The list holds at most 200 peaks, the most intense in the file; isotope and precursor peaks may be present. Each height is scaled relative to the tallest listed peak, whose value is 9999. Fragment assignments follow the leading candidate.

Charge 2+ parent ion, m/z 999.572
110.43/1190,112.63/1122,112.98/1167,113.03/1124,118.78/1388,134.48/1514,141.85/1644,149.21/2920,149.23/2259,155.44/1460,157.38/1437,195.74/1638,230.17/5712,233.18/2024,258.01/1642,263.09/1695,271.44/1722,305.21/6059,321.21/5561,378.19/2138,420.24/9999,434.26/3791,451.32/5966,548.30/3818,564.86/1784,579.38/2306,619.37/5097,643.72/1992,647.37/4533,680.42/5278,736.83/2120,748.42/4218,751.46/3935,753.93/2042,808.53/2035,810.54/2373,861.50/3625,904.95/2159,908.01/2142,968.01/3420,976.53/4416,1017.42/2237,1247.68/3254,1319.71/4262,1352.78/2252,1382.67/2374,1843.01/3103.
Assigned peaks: b1 = 420.24 | tag ion = 305.21 | y1 = 451.32 | y3 = 680.42 | a3 = 619.37 | b3 = 647.37 | b6 = 976.53 | b4 = 748.42 | y4 = 751.46 | b2 = 548.30 | b5 = 861.50 | b9 = 1247.68 | y2 = 579.38
Top hit: (+304.21)-DQVTIDSALATQK(+304.21)
Probability: 0.99
Molecular formula: C74[13C]14H150N18[15N]4O29; Specificity: one end was not made by the enzyme; Order not shown by the fragments: S7-L9

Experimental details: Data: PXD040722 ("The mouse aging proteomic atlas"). The biological material was derived from Mus musculus. Conditions of this sample: strain: C57BL/6J; genotype: wild type; mixed in run: ages 6, 15, 24 and 30 months. Protein digestion was performed with trypsin. Instrument | Orbitrap Fusion Lumos.